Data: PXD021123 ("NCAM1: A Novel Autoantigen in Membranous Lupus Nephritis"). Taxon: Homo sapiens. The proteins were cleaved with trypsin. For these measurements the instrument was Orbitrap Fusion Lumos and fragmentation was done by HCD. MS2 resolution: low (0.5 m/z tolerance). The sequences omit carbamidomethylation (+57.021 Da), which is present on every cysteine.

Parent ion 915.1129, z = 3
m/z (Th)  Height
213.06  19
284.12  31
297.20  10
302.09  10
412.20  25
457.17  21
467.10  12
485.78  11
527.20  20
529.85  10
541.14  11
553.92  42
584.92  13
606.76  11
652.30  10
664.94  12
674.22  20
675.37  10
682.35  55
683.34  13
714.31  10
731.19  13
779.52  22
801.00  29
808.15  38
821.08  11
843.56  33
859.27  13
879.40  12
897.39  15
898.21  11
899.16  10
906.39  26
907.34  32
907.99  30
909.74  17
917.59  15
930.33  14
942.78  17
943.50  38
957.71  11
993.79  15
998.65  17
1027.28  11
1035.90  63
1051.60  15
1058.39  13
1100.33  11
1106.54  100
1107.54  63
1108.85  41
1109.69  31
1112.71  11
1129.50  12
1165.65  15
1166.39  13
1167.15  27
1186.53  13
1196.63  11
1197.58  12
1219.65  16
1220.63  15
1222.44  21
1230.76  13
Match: DPAQDFGQAGAAGPLGAIP[Oxidation]SSHPQPANR (prob. 90%)
Modifications: oxidation on P19; Cleavages seen: 16 of 27; Protein match: Papilin (PAPLN, O95428); Protein positions: 1015-1042
What each peak is:
213.06 → b2
284.12 → b3
412.20 → b4
457.17 → y4
527.20 → b5
553.92 → y10++
674.22 → b6
675.37 → b6 isotope
682.35 → y6
683.34 → y6 isotope
731.19 → b7 or y14++
779.52 → y15++
808.15 → y16++
843.56 → y17++
859.27 → b8
879.40 → y18++
906.39 → y8
907.34 → y19++
930.33 → b9
1035.90 → y22++
1058.39 → b11
1106.54 → y10
1107.54 → y10 isotope
1108.85 → y23++
1129.50 → b12
1186.53 → b13
1219.65 → y11
1220.63 → y11 isotope
1230.76 → y25++